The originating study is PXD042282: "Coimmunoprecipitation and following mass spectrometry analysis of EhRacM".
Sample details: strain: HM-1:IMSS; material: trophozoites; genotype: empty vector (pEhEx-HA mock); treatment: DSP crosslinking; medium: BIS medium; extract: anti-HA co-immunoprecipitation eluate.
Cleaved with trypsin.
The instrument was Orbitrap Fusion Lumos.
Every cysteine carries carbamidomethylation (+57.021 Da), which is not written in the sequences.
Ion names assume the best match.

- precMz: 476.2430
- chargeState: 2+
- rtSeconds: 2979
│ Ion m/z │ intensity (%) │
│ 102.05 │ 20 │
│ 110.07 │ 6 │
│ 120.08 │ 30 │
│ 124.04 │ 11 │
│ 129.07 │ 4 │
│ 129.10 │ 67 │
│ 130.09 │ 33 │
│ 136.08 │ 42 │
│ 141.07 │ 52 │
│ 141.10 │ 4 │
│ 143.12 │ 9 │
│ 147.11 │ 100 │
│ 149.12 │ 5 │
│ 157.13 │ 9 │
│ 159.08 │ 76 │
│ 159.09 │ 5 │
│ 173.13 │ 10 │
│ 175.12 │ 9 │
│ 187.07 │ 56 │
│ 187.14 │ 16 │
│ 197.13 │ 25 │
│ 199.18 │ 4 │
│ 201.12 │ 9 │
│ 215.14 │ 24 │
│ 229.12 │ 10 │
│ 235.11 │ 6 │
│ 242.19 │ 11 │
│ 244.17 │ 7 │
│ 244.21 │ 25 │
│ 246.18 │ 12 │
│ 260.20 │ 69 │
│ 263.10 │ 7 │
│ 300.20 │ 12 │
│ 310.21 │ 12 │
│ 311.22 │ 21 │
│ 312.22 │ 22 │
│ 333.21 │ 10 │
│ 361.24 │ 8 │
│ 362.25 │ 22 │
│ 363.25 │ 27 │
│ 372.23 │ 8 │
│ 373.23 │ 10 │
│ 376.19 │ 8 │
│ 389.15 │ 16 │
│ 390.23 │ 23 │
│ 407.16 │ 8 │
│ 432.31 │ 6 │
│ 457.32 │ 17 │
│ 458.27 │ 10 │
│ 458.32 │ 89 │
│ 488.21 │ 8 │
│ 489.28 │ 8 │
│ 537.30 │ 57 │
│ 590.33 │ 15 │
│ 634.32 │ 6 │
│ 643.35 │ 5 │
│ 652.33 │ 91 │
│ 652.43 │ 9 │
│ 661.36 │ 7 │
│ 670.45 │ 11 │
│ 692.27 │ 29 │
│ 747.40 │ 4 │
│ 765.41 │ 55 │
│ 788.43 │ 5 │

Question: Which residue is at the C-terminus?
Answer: It is lysine (K).

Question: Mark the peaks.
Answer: 147.11 is y1; 246.18 is y2; 333.21 is y3; 390.23 is y4; 537.30 is y5; 652.33 is y6; 765.41 is y7; 187.07 is b2; 129.10 is y1-18; 130.09 is y1-17; 634.32 is y6-18; 747.40 is y7-18; 159.08 is a2; 407.16 is internal-DFGS; 102.05 is immonium E; 120.08 is immonium F

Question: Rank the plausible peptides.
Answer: GEIDFGSVK
How sure: 0.99

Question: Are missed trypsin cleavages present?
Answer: No missed cleavages.